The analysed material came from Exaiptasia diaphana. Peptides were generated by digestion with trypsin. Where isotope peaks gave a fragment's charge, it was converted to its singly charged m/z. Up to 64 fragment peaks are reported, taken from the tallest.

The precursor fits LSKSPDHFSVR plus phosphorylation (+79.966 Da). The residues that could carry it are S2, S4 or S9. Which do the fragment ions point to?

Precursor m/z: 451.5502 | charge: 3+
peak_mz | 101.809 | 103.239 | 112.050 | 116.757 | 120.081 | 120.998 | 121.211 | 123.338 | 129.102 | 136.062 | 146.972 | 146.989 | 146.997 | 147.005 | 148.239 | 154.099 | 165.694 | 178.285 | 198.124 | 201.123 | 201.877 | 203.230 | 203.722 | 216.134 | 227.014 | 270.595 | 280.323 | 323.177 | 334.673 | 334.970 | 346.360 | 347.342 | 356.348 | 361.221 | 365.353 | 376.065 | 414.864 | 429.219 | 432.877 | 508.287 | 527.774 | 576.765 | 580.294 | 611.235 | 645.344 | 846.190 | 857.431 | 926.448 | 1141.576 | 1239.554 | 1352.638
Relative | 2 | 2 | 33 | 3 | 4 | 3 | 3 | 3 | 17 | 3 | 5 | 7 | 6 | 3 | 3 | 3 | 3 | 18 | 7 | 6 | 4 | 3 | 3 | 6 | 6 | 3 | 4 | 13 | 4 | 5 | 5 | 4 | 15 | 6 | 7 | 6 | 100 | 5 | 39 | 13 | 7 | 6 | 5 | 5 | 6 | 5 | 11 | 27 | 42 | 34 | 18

A modification at S4 accounts for b2 at 201.123 and y9²⁺ at 576.765, whereas one at S2 does not. The ions y5²⁺ at 323.177, y4 at 508.287 and y7 at 857.431 fit S4 and not S9. Result: site S4, LSKS[+79.9663]PDHFSVR.

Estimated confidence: high, 99%
Explained peaks: 361.22 = y3, 508.29 = y4, 645.34 = y5, 323.18 = y5²⁺, 857.43 = y7, 429.22 = y7²⁺, 576.77 = y9²⁺, 1239.55 = y10, 201.12 = b2, 926.45 = y8-H3PO4, 527.77 = y9-H3PO4²⁺, 1141.58 = y10-H3PO4, 1352.64 = precursor, 120.08 = imm. F